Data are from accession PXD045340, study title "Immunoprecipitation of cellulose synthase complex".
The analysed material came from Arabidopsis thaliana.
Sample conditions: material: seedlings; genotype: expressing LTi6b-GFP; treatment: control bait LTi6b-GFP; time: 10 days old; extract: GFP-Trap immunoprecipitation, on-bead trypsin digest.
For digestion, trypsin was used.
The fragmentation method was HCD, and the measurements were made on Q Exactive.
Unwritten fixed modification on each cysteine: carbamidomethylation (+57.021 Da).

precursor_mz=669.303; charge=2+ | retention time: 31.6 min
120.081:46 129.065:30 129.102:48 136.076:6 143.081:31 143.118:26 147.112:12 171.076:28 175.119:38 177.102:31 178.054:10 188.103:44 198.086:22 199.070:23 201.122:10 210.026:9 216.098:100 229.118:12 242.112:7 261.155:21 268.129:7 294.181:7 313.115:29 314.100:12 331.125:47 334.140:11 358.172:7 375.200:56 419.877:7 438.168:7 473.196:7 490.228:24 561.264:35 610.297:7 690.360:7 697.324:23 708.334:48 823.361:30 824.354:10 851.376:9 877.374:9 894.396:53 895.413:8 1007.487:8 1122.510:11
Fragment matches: 147.11 (y(1)) | 261.16 (y(2)) | 375.20 (y(3)) | 490.23 (y(4)) | 561.26 (y(5)) | 708.33 (y(6)) | 823.36 (y(7)) | 894.40 (y(8)) | 1007.49 (y(9)) | 1122.51 (y(10)) | 216.10 (b(2)) | 331.13 (b(3)) | 129.10 (y(1)-H2O) | 358.17 (y(3)-NH3) | 473.20 (y(4)-NH3) | 877.37 (y(8)-NH3) | 198.09 (b(2)-H2O) | 199.07 (b(2)-NH3) | 313.12 (b(3)-H2O) | 314.10 (b(3)-NH3) | 188.10 (a(2)) | 201.12 (internal DL-CO) | 229.12 (internal DL) | 334.14 (internal ADF) | 120.08 (imm F)
First choice: NTDLADFADNNK, 0.99
Formula: C55H84N16O23; Calculated mass: 1336.5895 Da; Explained intensity: 70%; Bonds covered: 10 of 11; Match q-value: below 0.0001; Neutral mass: 1336.591 Da; Residues the ladder does not order: N1-T2